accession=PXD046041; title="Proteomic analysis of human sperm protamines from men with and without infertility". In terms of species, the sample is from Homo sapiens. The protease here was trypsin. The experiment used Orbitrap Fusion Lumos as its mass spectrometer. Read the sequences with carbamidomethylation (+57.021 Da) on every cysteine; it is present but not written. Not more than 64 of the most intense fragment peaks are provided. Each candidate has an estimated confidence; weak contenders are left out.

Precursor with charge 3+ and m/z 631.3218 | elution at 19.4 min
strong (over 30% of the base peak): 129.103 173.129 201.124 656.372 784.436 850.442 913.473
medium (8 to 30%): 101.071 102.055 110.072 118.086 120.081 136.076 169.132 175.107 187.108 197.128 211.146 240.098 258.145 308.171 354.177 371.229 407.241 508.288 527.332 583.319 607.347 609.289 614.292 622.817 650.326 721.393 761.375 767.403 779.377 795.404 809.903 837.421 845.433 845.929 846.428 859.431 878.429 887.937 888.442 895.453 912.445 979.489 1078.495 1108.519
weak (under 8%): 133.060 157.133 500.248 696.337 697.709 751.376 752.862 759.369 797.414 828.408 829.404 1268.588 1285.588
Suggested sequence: SLGLHVNEEEQERPVGV - confident
Modifications: none; Elemental formula: C80H130N24O29; Mass error: +0.0 ppm; Matched intensity: 67%; Bonds covered: 15 of 16; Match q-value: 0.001; Protein: Cilia- and flagella-associated protein 90 (CFAP90, A4QMS7); Protein positions: 80-96; Organism: Homo sapiens; Neutral mass: 1890.944 Da; Residues the ladder does not order: S1-L2
Peak assignments: 173.129 = a2, 784.436 = y7, 656.372 = y6, 913.473 = y8, 850.442 = b8, 201.124 = b2, 175.107 = y2, 102.055 = imm(E), 761.375 = b13++, 846.428 = y15++, 979.489 = b9, 527.332 = y5, 308.171 = int(GLH), 110.072 = imm(H), 888.442 = b16++ M+1, 118.086 = y1, 767.403 = y7-NH3, 859.431 = b15++, 607.347 = b6, 887.937 = b16++, 101.071 = imm(Q), 837.421 = y15-H2O++, 721.393 = b7, 1108.519 = b10, 895.453 = y8-H2O, 508.288 = b5, 371.229 = b4, 809.903 = b14++, 258.145 = b3, 197.128 = int(PV), 169.132 = int(PV-CO), 407.241 = int(GLHV), 752.862 = b13-NH3++, 1268.588 = y11-NH3, 1285.588 = y11